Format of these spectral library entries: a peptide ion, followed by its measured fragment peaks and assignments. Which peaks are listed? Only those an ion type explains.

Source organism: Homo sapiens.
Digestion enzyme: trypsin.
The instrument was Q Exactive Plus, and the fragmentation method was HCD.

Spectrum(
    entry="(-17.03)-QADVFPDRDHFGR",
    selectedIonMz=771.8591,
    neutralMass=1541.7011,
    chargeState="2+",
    msms=[(112.087, 2, "R-NH3 immonium"), (120.081, 5, "F immonium"), (157.108, 3, "y1-H2O"), (175.119, 13, "y1"), (232.138, 5, "y2"), (298.104, 3, "b3"), (369.177, 19, "a4"), (379.209, 6, "y3"), (394.201, 58, "y6++"), (397.171, 18, "b4"), (491.726, 8, "y8-NH3++"), (499.240, 3, "y4-NH3"), (500.241, 9, "y8++"), (516.267, 80, "y4"), (565.263, 4, "y9-NH3++"), (565.762, 4, "y9-NH3++ isotope"), (573.775, 9, "y9++"), (582.757, 5, "b10++"), (614.298, 5, "y10-H2O++"), (614.790, 3, "y10-NH3++"), (623.309, 100, "y10++"), (631.290, 6, "y5"), (680.823, 4, "y11++"), (762.853, 37, "precursor-H2O++"), (763.349, 65, "precursor-NH3++"), (787.399, 3, "y6"), (912.415, 5, "b8"), (981.472, 3, "y8-H2O"), (982.448, 23, "y8-NH3"), (1027.448, 66, "b9"), (1129.510, 3, "y9-NH3"), (1164.504, 7, "b10")]
)
How sure: high, 99%

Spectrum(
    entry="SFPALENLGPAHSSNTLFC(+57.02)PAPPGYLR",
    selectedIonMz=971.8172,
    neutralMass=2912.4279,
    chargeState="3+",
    msms=[(110.071, 6, "H immonium"), (120.081, 8, "F immonium"), (141.102, 8, "int. PA-CO"), (169.097, 12, "int. PA"), (207.113, 28, "a2"), (235.107, 11, "b2"), (282.180, 9, "int. PAL"), (308.107, 5, "int. FC(+57.02)"), (351.699, 14, "y6++"), (411.222, 6, "int. PALE"), (435.745, 9, "y8++"), (515.759, 9, "y9++"), (605.339, 7, "y5"), (685.357, 5, "y6-NH3"), (702.394, 46, "y6"), (773.430, 6, "y7"), (859.935, 7, "b17-H2O++"), (870.484, 100, "y8"), (893.783, 6, "y25+++"), (894.115, 12, "y25+++ isotope"), (944.467, 43, "y17++"), (992.984, 7, "y18++"), (1013.466, 5, "b19-H2O++"), (1021.491, 12, "y19++"), (1030.511, 35, "y9"), (1078.038, 5, "y20++"), (1135.055, 11, "y21++"), (1177.583, 28, "y10"), (1199.575, 11, "y22++"), (1256.118, 10, "y23++"), (1291.644, 7, "y24++"), (1340.167, 18, "y25++"), (1679.826, 6, "y15")]
)
How sure: high, 99%